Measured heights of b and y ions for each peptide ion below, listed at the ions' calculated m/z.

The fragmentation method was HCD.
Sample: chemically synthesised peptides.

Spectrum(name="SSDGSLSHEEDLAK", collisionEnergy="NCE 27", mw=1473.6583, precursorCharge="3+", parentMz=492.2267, mass_to_charge=np.array([1144.439, 1041.521, 928.437, 841.405, 704.346, 694.320, 650.804, 593.291, 575.304, 572.723, 564.780, 521.264, 464.722, 446.261, 421.206, 347.120, 331.234, 290.098, 288.155, 218.150, 175.071, 147.113]), h=np.array([1, 1, 8, 5, 5, 30, 100, 41, 3, 1, 7, 7, 8, 2, 4, 1, 7, 2, 1, 5, 23, 8]), ion=["b11+", "y9+", "y8+", "y7+", "y6+", "y13++", "y12++", "y11++", "y5+", "b11++", "y10++", "y9++", "y8++", "y4+", "y7++", "b4+", "y3+", "b3+", "y5++", "y2+", "b2+", "y1+"])

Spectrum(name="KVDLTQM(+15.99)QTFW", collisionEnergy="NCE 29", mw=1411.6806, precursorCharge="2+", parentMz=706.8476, mass_to_charge=np.array([1208.598, 1061.530, 960.482, 832.423, 728.307, 685.388, 604.803, 581.272, 557.329, 531.268, 480.745, 456.282, 453.213, 416.715, 352.166, 343.198, 228.171, 205.097]), h=np.array([25, 38, 19, 16, 4, 21, 2, 3, 13, 38, 3, 24, 3, 9, 76, 15, 5, 100]), ion=["b10+", "b9+", "b8+", "b7+", "y5+", "b6+", "b10++", "y4+", "b5+", "b9++", "b8++", "b4+", "y3+", "b7++", "y2+", "b3+", "b2+", "y1+"])

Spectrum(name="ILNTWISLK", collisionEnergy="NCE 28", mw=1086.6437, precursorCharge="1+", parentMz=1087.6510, mass_to_charge=np.array([974.567, 941.545, 861.483, 828.461, 747.440, 741.429, 646.392, 628.345, 460.313, 442.266, 347.229]), h=np.array([26, 16, 57, 20, 40, 46, 60, 95, 100, 43, 71]), ion=["y8+", "b8+", "y7+", "b7+", "y6+", "b6+", "y5+", "b5+", "y4+", "b4+", "y3+"])